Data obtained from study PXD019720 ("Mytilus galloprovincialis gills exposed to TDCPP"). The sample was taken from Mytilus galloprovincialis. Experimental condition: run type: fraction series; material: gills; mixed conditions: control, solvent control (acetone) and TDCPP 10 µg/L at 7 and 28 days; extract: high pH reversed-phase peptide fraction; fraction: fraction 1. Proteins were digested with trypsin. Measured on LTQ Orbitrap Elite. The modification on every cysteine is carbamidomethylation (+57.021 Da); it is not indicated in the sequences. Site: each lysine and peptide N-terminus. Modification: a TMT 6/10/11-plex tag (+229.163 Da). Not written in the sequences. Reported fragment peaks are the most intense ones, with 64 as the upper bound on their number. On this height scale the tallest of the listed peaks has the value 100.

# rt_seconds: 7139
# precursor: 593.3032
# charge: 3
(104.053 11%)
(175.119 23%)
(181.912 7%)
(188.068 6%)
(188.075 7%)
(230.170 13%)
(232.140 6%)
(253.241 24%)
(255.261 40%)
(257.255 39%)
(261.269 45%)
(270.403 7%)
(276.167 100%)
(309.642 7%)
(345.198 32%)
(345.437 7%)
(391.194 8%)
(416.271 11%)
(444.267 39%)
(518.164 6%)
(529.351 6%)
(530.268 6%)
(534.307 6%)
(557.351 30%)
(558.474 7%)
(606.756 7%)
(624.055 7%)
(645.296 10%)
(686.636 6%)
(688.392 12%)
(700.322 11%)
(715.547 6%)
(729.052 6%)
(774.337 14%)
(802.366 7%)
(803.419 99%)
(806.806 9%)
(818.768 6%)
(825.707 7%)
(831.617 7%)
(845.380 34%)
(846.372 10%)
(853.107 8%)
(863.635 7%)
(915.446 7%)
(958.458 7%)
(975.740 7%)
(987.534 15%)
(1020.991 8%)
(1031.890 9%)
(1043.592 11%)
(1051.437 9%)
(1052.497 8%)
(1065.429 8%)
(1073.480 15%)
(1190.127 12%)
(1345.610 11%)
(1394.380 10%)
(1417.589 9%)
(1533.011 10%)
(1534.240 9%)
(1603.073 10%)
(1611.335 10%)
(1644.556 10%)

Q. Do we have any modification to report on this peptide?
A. No modification to report.

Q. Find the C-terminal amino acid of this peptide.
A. R = arginine.

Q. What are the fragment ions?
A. 175.119: y1, 276.167: y2, 391.194: y3, 345.198: b1, 444.267: b2, 557.351: b3, 688.392: b4, 803.419: b5, 987.534: b7, 530.268: y4-NH3, 645.296: y5-NH3, 774.337: y6-NH3, 845.380: y7-NH3, 958.458: y8-NH3, 1073.480: y9-NH3, 416.271: a2, 529.351: a3, 104.053: immonium M, 230.170: cleaved tag

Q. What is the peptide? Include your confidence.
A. DVIMDIAEDRDTR [0.99]

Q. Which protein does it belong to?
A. Heparan sulfate proteoglycan 2 (Perlecan) (MGAL_10B082162, A0A8B6H9R0), residues 1766 to 1778.

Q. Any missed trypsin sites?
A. missed=1; after R10.

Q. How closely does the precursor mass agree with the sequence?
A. Expected m/z 593.3032; deviation -0.1 ppm.

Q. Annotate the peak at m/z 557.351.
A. The signal at m/z 557.351 corresponds to b3, namely the first 3 residues (DVI), charge 1+.